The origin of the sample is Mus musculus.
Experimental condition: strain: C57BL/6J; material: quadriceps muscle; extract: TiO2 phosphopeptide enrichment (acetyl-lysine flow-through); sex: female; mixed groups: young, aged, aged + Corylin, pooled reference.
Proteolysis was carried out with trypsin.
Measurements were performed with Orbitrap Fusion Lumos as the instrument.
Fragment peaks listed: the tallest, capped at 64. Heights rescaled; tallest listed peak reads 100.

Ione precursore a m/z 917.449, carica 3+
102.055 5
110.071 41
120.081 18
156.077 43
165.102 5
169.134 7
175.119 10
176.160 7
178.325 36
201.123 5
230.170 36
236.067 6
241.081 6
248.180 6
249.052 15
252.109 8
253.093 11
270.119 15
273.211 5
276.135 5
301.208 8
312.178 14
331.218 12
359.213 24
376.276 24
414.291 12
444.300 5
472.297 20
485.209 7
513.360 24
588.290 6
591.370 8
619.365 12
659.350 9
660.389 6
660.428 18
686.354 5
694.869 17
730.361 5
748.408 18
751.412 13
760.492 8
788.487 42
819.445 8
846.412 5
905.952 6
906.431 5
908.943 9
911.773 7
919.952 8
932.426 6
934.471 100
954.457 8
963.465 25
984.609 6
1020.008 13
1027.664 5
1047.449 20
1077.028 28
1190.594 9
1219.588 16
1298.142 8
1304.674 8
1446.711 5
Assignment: (tmt)-ELFEADPERFNNFSLNLNTNH (0.99)
Mods: a TMT 6/10/11-plex tag on the N-terminus | Formula: C119[13C]4H181N32[15N]O39 | Share of listed intensity explained: 57% | Measured neutral mass: 2749.325 Da | Specificity: one end was not made by the enzyme
Ion assignments: 102.06 Imm-E | 110.07 Imm-H | 120.08 Imm-F | 156.08 y1 | 201.12 int(SL) | 230.17 whole tag | 252.11 y2-18 | 253.09 y2-17 | 270.12 y2 | 331.22 a1 | 359.21 b1 | 444.30 a2 | 472.30 b2 | 485.21 y4 | 591.37 a3 | 619.37 b3 | 748.41 b4 | 819.45 b5 | 846.41 b12^2 | 908.94 y15^2 | 911.77 precursor-17^3 | 919.95 b13^2 | 934.47 b6 | 954.46 b14-18^2 | 963.47 b14^2 | 1020.01 b15^2 | 1077.03 b16^2 | 1190.59 b18^2 | 1298.14 b20^2 | 1446.71 b10-17